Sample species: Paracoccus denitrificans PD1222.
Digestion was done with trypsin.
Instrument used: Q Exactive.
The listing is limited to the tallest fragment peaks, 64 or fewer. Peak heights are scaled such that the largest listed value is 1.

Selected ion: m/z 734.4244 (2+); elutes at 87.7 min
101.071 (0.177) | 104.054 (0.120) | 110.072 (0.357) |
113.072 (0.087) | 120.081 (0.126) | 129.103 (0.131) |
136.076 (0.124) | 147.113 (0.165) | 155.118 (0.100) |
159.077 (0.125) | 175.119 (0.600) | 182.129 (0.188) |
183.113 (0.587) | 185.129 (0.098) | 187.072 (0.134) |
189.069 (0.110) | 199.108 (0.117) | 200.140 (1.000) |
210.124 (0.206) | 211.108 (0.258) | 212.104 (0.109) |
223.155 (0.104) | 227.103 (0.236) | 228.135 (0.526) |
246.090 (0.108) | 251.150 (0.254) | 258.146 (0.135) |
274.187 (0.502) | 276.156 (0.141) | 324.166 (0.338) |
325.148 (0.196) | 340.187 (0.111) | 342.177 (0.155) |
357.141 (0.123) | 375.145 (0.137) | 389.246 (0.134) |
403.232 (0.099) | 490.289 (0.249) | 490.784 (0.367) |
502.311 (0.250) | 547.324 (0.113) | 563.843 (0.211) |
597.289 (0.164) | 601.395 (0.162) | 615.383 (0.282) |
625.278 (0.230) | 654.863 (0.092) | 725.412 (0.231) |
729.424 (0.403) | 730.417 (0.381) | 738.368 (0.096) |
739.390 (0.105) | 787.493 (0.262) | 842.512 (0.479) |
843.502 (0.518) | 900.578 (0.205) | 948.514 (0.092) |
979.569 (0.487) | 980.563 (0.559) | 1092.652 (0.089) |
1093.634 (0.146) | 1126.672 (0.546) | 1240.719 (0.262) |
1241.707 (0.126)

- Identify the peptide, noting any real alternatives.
    QVNPELSVVLLEK (99%)

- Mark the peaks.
  101.071,a1
129.103,y1-H2O
147.113,y1
200.140,a2
210.124,b2-H2O
211.108,b2-NH3
228.135,b2
258.146,y2-H2O
276.156,y2
324.166,b3-H2O
325.148,b3-NH3
340.187,internal-PEL
342.177,b3
563.843,y10 2+
601.395,y5
725.412,precursor-H2O 2+
787.493,y7
900.578,y8
948.514,b9-H2O
1126.672,y10
1240.719,y11
Apparently also in the isolation window: GMGELHLDILVDR (2+, m/z 734.38): y1 175.119, b2 189.069, b3 246.090, y5 615.383, b6 625.278, y9 1093.634